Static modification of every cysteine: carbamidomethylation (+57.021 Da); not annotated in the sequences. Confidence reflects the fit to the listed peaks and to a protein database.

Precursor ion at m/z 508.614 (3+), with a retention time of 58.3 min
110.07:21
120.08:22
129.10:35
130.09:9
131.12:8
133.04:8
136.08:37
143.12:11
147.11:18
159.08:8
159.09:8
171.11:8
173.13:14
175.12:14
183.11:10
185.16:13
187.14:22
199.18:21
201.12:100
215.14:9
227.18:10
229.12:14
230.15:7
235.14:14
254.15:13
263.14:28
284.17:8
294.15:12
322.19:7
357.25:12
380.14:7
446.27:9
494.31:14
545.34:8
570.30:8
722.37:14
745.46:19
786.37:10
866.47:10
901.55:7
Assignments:
mz,ion
147.11,y1 +K
284.17,y2 +H
494.31,y4 +PL
866.47,y8
570.30,y10^2+ +LC
159.08,b2 +AS
129.10,y1-H2O
130.09,y1-NH3
254.15,b3-H2O
110.07,immonium H
133.04,immonium C(cam)
Likeliest peptide: ASLLLCGSDLPLHK 90%
PTMs: only the fixed ones | Elemental formula: C67H114N18O20S | Source protein: Nesprin-2 (SYNE2, Q8WXH0) | Position in protein: 1230-1243 | Protein's organism: Homo sapiens | Neutral mass: 1522.820 Da | Residues whose order the peaks leave open: A1-S2, L5-C6, G7-L10, P11-L12

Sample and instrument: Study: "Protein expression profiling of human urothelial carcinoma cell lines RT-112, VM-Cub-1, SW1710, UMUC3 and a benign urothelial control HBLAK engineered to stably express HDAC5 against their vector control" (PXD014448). The sample under study is from Homo sapiens. The enzyme used for digestion was trypsin. Acquisition details: instrument Q Exactive, fragmentation HCD.